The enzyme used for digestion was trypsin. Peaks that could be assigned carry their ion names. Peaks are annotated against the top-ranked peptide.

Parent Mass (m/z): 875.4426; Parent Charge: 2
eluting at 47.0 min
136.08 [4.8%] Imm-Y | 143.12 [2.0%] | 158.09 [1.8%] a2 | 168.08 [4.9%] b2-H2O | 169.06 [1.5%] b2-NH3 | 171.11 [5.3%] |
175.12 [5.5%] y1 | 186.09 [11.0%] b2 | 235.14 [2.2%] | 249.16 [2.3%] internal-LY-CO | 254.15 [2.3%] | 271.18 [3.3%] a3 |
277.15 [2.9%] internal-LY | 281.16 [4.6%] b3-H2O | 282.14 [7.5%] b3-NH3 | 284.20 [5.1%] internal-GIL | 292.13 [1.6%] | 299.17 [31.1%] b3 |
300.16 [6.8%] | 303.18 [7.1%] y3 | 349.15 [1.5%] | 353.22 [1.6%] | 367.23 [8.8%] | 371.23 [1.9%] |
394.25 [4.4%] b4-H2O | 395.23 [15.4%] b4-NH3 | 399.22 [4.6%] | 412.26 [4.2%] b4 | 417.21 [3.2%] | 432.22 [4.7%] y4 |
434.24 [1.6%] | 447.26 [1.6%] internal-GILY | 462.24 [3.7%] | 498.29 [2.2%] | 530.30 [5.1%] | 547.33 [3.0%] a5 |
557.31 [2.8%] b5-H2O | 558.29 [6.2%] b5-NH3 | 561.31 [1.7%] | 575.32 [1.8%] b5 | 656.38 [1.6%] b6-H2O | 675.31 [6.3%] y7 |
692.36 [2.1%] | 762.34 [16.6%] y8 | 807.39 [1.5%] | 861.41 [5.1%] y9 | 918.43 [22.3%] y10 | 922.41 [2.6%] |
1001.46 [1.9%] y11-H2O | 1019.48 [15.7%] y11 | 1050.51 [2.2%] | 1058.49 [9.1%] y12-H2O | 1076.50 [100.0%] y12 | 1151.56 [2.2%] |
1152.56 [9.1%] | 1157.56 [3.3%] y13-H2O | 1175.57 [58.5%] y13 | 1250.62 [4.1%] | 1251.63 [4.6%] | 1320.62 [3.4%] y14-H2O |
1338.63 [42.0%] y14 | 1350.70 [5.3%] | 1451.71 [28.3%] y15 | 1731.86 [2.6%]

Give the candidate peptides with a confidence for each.
1) QGILYVGTGVSGGEEGAR: 0.99
Looks chimeric with: VAEVVVTKDDC(cam)LLMR, 2+, precursor 874.46. Ions: b2 171.11, b3 300.16, b4 399.22, b5 498.29, y5 692.36, y6 807.39, y7 922.41, y8 1050.51, y9 1151.56, y10 1250.62